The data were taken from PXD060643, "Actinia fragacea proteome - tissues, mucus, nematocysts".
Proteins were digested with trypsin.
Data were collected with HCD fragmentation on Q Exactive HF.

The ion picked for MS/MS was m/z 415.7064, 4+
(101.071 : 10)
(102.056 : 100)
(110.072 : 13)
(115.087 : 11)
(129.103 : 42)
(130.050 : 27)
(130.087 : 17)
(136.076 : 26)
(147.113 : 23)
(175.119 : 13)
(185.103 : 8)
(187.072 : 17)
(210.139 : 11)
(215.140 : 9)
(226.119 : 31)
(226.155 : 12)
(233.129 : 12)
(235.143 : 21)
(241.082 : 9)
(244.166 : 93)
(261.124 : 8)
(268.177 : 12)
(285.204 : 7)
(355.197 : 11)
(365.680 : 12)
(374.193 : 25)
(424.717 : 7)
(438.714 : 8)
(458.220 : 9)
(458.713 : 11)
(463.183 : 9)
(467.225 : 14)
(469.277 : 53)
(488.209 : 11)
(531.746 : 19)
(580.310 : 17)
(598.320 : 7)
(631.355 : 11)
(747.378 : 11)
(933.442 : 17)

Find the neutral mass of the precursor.
1658.796 Da; that is (m/z − 1.00728) times 4.

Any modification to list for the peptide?
None.

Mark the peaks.
y1 +K = 147.113, y2 +P = 244.166, y4 +PQ = 469.277, y4++ = 235.143, y5 +E = 598.320, b2 +KR = 285.204, b6 = 747.378, b6++ = 374.193, b7++ +E = 438.714, b8 +G = 933.442, b8++ = 467.225, b9++ +E = 531.746, y1-H2O = 129.103, y1-NH3 = 130.087, y2-H2O = 226.155, y3-NH3 = 355.197, y5-H2O = 580.310, b2-NH3 = 268.177, b6-NH3++ = 365.680, b8-H2O++ = 458.220, b8-NH3++ = 458.713, int EG = 187.072, int PQ = 226.119, int PY-CO = 233.129, int PY = 261.124, int PYSD = 463.183, Q immonium = 101.071, E immonium = 102.056, Y immonium = 136.076

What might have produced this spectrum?
KRPYSDEGEEPQPK 0.99

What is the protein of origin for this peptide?
Far upstream element-binding protein 3-like isoform X1 (LOC116290080, A0A6P8H924, Actinia tenebrosa), residues 62 to 75.